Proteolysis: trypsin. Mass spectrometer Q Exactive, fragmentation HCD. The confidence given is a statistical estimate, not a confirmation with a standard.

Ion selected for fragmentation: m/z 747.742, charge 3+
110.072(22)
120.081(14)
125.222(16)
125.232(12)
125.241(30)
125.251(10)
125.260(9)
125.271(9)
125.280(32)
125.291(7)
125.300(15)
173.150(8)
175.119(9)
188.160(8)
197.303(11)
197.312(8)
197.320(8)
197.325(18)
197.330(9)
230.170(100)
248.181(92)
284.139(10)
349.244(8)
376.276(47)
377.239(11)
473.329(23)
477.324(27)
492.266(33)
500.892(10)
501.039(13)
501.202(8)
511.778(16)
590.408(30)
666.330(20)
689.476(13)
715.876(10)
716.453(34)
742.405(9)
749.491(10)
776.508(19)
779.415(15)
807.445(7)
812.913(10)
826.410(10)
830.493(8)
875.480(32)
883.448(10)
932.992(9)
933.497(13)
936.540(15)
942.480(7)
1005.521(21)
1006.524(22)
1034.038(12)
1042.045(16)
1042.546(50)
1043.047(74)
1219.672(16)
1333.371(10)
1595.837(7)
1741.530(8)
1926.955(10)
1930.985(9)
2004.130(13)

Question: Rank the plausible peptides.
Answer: [TMT6plex]-FDSSISRPWC[Carbamidomethyl]SVLTK[TMT6plex] 99%

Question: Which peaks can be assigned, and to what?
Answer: 230.170 -> whole tag | 376.276 -> y1+ | 492.266 -> b2+ | 875.480 -> y13++ | 590.408 -> y3+ | 477.324 -> y2+ | 1006.524 -> b7-NH3+ isotope | 1005.521 -> b7-NH3+ | 666.330 -> b4+ | 776.508 -> y5+ | 1219.672 -> y8+ | 511.778 -> b7++ | 779.415 -> b5+ | 936.540 -> y6+ | 120.081 -> imm F | 689.476 -> y4+ | 933.497 -> y14++ isotope | 377.239 -> b1+ | 826.410 -> b12++ | 932.992 -> y14++ | 349.244 -> a1+

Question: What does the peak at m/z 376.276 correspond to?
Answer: m/z 376.276 corresponds to y1+, i.e. the last residue (K), charge 1+.